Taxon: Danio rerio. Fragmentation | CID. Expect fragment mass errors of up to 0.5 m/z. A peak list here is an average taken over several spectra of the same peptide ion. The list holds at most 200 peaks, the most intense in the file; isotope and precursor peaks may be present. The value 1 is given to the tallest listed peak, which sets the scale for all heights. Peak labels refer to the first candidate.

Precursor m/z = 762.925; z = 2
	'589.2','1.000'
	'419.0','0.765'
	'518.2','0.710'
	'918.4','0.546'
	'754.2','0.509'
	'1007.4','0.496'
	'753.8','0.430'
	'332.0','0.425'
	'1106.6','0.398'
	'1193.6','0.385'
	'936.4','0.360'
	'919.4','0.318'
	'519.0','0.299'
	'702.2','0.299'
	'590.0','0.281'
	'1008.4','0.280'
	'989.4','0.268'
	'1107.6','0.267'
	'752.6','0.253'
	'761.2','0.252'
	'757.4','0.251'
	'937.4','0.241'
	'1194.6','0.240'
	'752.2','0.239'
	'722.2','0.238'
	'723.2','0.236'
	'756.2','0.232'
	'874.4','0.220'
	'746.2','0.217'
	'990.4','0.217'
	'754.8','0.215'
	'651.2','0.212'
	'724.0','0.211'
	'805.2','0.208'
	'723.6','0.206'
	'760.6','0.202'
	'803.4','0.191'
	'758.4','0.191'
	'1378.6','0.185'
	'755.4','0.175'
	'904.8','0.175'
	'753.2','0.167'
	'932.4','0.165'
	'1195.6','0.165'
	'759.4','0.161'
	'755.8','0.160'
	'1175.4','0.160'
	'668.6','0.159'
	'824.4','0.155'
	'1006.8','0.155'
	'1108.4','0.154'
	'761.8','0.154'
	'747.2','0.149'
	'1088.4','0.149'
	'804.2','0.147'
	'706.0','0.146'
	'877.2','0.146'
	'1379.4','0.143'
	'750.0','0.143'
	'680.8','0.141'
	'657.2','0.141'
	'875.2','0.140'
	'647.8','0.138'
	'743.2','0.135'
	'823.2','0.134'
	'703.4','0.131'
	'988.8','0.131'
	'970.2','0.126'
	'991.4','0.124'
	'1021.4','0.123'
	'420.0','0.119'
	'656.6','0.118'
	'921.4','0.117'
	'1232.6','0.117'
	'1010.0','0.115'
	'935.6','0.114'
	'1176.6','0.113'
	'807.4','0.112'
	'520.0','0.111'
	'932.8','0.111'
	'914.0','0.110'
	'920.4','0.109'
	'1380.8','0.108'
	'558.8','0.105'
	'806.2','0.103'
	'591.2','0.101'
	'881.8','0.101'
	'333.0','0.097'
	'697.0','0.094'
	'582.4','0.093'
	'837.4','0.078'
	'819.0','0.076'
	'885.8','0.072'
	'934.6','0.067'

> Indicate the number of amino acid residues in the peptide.
A total of 15 residues.

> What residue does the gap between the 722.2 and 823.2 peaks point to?
The residue matching the gap of 101.0 is threonine (T), residue mass 101.0.

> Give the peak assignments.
{"332.0": "y4", "419.0": "y5", "518.2": "y6", "589.2": "y7", "702.2": "y8", "803.4": "y9", "874.4": "y10", "1021.4": "y11", "651.2": "b5", "722.2": "b6", "823.2": "b7", "936.4": "b8", "1007.4": "b9", "1106.6": "b10", "1193.6": "b11", "1378.6": "b14", "805.2": "b7-H2O", "918.4": "b8-H2O", "989.4": "b9-H2O", "1088.4": "b10-H2O", "1232.6": "b12-H2O", "754.2": "prec-H2O++", "420.0": "y5 13C", "806.2": "b7-H2O 13C", "919.4": "b8-H2O 13C", "937.4": "b8 13C", "1008.4": "b9 13C", "1107.6": "b10 13C", "1194.6": "b11 13C", "1379.4": "b14 13C"}

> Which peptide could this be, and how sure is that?
VIQYFATIAVSGGAK
Match confidence: 99%
Not ruled out: none close